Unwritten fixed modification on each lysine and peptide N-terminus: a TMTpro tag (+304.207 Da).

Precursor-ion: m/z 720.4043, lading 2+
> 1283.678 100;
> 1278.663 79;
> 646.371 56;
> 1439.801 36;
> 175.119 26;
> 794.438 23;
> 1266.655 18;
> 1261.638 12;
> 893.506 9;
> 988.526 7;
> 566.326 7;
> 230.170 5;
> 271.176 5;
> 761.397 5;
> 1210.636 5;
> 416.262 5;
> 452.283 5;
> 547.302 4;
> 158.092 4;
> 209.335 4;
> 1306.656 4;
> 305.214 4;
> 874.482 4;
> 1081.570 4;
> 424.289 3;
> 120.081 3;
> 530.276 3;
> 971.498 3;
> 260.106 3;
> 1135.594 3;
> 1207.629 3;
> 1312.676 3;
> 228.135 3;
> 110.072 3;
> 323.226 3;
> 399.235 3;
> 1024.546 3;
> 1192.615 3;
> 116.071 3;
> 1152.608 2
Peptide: FNLDVMGALR
Certainty: near certain, 99%
Modifications: only the fixed ones; Monoisotopic mass: 1438.7927 Da; Backbone bonds with an ion: 9 of 9; Source protein: Integrin alpha-7 (ITGA7, Q13683); Position in protein: 34-43; Organism: Homo sapiens; Measured neutral mass: 1438.794 Da; Peptide ends: one end was not made by the enzyme
Explained peaks:
120.081,imm(F)
158.092,y1-17
175.119,y1
260.106,internal MGA
271.176,y2-17
305.214,whole tag
399.235,y4-17
416.262,y4
424.289,a1
452.283,b1
530.276,y5-17
547.302,y5
566.326,b2
646.371,y6
761.397,y7
794.438,b4
874.482,y8
893.506,b5
971.498,y9-17
988.526,y9
1024.546,b6
1081.570,b7
1152.608,b8
1439.801,prec

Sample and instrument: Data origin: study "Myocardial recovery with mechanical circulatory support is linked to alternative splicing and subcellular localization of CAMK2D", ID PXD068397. Sample: Homo sapiens. For digestion, trypsin was used. Note that the instrument was Q Exactive HF-X. The peak lists were processed by MaxQuant, which moves fragments of known charge to their 1+ m/z.